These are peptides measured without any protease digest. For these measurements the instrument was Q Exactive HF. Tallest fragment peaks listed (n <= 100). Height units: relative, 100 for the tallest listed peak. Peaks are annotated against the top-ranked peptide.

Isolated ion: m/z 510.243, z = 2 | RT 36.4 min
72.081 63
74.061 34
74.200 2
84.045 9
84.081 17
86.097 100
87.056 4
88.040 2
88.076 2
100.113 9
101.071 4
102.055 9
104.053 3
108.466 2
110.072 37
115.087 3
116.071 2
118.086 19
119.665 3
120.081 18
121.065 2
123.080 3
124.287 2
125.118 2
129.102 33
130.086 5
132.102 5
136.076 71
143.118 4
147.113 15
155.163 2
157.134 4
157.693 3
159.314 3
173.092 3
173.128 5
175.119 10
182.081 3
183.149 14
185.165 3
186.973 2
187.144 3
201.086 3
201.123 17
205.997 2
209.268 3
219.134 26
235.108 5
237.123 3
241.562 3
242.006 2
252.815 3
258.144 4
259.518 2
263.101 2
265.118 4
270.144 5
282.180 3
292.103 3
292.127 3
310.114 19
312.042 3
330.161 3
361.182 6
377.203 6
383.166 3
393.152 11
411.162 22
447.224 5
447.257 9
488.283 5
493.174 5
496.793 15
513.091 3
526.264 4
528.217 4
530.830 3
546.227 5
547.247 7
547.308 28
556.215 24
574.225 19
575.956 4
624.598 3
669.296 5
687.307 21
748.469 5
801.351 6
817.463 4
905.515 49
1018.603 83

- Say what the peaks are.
  118.086 [y1], 219.134 [y2], 310.114 [b3], 411.162 [b4], 574.225 [b5], 687.307 [b6], 801.351 [b7], 201.123 [y2-H2O], 292.103 [b3-H2O], 393.152 [b4-H2O], 556.215 [b5-H2O], 669.296 [b6-H2O], 88.040 [a1], 383.166 [a4], 546.227 [a5], 237.123 [internal TY-CO], 265.118 [internal TY], 72.081 [imm(V)], 74.061 [imm(T)], 86.097 [imm(L/I)], 87.056 [imm(N)], 110.072 [imm(H)], 136.076 [imm(Y)]

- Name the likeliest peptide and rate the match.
  DGHTYLNTV
Assignment confidence: 0.99
Could also be: -

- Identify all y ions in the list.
  y1 and y2.

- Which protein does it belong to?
  Kelch-like protein 4 (KLHL4, Q9C0H6), residues 679 to 687.

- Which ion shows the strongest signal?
  The peak at m/z 86.097 is assigned to imm(L/I), which represents the immonium ion of leucine or isoleucine.